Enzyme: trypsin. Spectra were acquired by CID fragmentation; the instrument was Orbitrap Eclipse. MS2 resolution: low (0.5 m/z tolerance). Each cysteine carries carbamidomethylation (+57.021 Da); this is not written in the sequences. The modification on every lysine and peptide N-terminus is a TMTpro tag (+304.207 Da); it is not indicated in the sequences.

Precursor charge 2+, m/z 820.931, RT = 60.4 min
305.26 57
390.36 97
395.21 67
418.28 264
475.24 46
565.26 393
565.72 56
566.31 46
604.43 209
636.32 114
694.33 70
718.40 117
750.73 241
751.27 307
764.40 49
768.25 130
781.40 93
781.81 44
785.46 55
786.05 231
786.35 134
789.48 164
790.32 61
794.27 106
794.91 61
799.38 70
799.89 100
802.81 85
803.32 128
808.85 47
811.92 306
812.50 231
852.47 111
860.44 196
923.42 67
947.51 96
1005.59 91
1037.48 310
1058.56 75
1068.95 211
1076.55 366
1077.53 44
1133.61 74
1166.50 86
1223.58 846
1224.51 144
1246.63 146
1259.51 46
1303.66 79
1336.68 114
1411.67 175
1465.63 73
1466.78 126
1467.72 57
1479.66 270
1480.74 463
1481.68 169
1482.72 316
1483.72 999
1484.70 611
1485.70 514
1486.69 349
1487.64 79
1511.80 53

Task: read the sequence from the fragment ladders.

At charge 2+, a precursor m/z of 820.931 gives a neutral mass of 1639.847 Da.

y-ion ladder, read starting at the C-terminus, from H2O plus a proton (19.018):
y? 395.21: +376.19 = residues left unassigned
y? 565.26: +170.05 = tentatively A + V, or G + L/I, order unknown
y? 694.33: +129.07 = E
y? 781.40: +87.07 = S
y? 852.47: +71.07 = A
y? 923.42: +70.95 = A
y? 1037.48: +114.06 = N
y? 1166.50: +129.02 = E
y? 1223.58: +57.08 = G
Intact peptide (MH+) less the final y ion: 417.27 = L/I with the terminal +304.21

b ladder from the N-terminus, baseline proton = 1.007:
b1 418.28: +417.27 = L/I with the terminal +304.21
b2 475.24: +56.96 = G
b3 604.43: +129.19 = E
b4 718.40: +113.97 = N
b5 789.48: +71.08 = A
b6 860.44: +70.96 = A
b7 947.51: +87.07 = S
b8 1076.55: +129.04 = E
b9 1133.61: +57.06 = G
b10 1246.63: +113.02 = L/I
b11 1303.66: +57.03 = G
b12 1466.78: +163.12 = Y
Whole peptide (MH+, less water) minus the last b ion: 156.06 = R

The peptide matched here is LGENAASEGLGYR; its mass is calculated as 1639.849 Da. Caveat: nothing in these steps tells L from I.

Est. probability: 99%
Peak identities:
| m/z | ion |
|---|---|
| 395.21 | y3 |
| 565.26 | y5 |
| 694.33 | y6 |
| 781.40 | y7 |
| 852.47 | y8 |
| 923.42 | y9 |
| 1037.48 | y10 |
| 1166.50 | y11 |
| 1223.58 | y12 |
| 418.28 | b1 |
| 475.24 | b2 |
| 604.43 | b3 |
| 718.40 | b4 |
| 789.48 | b5 |
| 860.44 | b6 |
| 947.51 | b7 |
| 1076.55 | b8 |
| 1133.61 | b9 |
| 1246.63 | b10 |
| 1303.66 | b11 |
| 1466.78 | b12 |
| 764.40 | y7-NH3 |
| 1058.56 | b8-H2O |
| 390.36 | a1 |
| 811.92 | precursor-H2O 2+ |
| 790.32 | b5 M+1 |
| 1077.53 | b8 M+1 |
| 1224.51 | y12 M+1 |
| 1467.72 | b12 M+1 |